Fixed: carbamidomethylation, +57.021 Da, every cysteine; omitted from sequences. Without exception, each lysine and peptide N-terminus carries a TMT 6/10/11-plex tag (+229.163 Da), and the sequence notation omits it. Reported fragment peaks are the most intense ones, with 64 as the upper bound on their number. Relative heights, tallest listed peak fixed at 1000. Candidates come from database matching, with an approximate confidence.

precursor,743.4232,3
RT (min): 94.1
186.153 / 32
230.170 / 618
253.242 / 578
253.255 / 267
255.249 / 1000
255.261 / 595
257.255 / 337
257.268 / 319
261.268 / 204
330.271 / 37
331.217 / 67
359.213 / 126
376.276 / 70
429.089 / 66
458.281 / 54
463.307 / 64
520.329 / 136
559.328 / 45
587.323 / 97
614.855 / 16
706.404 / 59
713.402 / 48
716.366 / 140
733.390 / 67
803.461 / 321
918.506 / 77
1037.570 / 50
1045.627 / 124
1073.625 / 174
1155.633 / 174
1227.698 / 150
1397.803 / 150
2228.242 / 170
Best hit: EVEEKPGPTPWGSK (high, 99%)
Explained intensity: 41%
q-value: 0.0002
Observed mass: 2227.248 Da
Order not fixed by the main ion series: P6-G7, P8-T9
Peak assignments:
186.153 / 32 ?
230.170 / 618 whole tag
253.242 / 578 ?
253.255 / 267 ?
255.249 / 1000 ?
255.261 / 595 ?
257.255 / 337 ?
257.268 / 319 ?
261.268 / 204 ?
330.271 / 37 ?
331.217 / 67 a1+
359.213 / 126 b1+
376.276 / 70 y1+
429.089 / 66 ?
458.281 / 54 b2+
463.307 / 64 y2+
520.329 / 136 y3+
559.328 / 45 a3+
587.323 / 97 b3+
614.855 / 16 ?
706.404 / 59 y4+
713.402 / 48 b9++
716.366 / 140 b4+
733.390 / 67 ?
803.461 / 321 y5+
918.506 / 77 ?
1037.570 / 50 ?
1045.627 / 124 a5+
1073.625 / 174 b5+
1155.633 / 174 y9+
1227.698 / 150 b7+
1397.803 / 150 ?
2228.242 / 170 precursor+

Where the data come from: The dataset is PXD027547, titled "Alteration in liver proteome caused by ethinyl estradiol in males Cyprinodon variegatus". The sample analysed here came from Cyprinodon variegatus. Sample details: run type: fraction series; material: liver; sex: male; TMT mix: 5 ethinyl estradiol 100 ng/L pools and 5 solvent control (DMSO) pools; time: 7 days exposure. The digestion used trypsin. Measurements were performed with LTQ Orbitrap Elite as the instrument.